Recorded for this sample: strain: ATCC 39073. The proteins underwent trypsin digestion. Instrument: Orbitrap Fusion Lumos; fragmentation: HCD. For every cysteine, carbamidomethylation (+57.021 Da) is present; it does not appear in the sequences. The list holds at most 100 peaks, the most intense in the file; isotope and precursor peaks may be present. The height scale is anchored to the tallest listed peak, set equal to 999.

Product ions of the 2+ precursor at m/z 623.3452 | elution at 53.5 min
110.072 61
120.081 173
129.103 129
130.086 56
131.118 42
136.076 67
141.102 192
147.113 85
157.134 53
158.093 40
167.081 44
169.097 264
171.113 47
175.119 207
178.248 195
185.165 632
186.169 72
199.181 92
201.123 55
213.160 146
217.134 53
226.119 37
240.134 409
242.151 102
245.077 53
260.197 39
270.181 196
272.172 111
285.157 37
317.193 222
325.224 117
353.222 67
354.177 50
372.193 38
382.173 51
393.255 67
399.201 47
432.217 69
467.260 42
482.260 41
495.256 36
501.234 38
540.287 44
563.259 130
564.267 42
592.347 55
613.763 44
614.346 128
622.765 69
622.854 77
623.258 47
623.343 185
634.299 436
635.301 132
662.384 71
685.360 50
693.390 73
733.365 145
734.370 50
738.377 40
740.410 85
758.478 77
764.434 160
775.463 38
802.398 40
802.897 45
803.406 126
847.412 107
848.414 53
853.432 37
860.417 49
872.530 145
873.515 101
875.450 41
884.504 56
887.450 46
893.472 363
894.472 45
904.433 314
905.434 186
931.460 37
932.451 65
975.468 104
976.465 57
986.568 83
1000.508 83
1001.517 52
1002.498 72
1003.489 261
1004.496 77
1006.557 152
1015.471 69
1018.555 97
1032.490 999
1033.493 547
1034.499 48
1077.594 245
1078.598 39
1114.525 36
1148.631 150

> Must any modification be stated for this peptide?
No modification to report.

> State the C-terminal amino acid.
That is lysine (K).

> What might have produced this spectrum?
PAAIEATAQFVK (0.99)

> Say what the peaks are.
120.081 is imm. F, 129.103 is y1-H2O, 130.086 is y1-NH3, 141.102 is a2, 147.113 is y1, 169.097 is b2, 240.134 is b3, 325.224 is a4, 353.222 is b4, 393.255 is y3, 482.260 is b5, 592.347 is y5, 614.346 is parent-H2O 2+, 623.343 is parent 2+, 693.390 is y6, 764.434 is y7, 853.432 is b9, 875.450 is y8-H2O, 893.472 is y8, 894.472 is y8 13C, 1000.508 is b10, 1001.517 is b10 13C, 1006.557 is y9, 1077.594 is y10, 1078.598 is y10 13C, 1148.631 is y11

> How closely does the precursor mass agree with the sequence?
From the calculated m/z, 623.3455, an error of -0.5 ppm follows.

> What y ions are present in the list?
y1, y3, y5, y6, y7, y8, y9, y10 and y11.

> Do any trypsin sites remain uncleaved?
No site was missed.

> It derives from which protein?
Respiratory nitrate reductase alpha subunit apoprotein (Moth_1908, Q2RH81), residues 692 to 703 (shared; other genes: 2).